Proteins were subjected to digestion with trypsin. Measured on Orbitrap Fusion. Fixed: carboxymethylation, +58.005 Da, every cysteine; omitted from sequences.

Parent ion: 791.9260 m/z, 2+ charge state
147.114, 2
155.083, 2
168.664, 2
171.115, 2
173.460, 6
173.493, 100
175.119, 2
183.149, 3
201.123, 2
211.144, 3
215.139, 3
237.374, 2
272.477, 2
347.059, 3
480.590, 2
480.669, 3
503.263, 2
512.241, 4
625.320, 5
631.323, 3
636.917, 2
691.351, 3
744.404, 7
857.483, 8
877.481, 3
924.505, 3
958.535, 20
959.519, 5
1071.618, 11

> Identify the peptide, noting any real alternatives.
ADDPLLTLLQEAQR, probability 99%

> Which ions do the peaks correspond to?
175.119  y(1)
503.263  y(4)
512.241  b(5)
625.320  b(6)
631.323  y(5)
744.404  y(6)
857.483  y(7)
958.535  y(8)
1071.618  y(9)